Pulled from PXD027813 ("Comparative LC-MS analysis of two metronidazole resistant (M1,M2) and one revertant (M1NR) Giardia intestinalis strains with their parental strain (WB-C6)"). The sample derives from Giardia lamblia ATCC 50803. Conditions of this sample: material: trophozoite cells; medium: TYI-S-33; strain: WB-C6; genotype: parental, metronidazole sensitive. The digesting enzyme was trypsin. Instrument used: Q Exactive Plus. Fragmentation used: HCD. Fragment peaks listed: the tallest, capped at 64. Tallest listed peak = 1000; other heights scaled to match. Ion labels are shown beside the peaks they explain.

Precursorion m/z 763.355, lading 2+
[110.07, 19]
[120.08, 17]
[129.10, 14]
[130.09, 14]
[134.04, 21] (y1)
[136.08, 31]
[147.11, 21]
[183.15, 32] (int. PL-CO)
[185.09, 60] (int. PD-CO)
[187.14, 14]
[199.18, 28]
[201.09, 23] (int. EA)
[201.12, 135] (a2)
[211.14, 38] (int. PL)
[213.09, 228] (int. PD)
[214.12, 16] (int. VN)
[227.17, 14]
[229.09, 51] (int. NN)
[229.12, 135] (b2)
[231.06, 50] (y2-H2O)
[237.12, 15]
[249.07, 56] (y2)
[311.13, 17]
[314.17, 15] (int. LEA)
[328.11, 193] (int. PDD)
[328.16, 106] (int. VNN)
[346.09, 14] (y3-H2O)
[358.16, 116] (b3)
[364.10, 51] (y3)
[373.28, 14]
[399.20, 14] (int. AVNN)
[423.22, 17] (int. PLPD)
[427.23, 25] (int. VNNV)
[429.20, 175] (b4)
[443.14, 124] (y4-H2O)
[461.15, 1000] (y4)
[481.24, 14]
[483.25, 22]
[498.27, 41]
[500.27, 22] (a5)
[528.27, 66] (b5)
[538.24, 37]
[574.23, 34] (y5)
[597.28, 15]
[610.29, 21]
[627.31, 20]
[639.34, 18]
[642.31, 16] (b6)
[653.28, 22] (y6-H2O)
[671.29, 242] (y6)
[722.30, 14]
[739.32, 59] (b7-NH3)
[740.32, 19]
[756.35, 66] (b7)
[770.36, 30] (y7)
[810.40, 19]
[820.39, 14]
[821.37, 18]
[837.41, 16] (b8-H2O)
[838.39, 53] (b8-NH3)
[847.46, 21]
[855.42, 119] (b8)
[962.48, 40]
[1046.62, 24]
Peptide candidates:
- DLEAVNNVPLPDDD, 99%
Modifications: none
Elemental formula: C64H100N16O27
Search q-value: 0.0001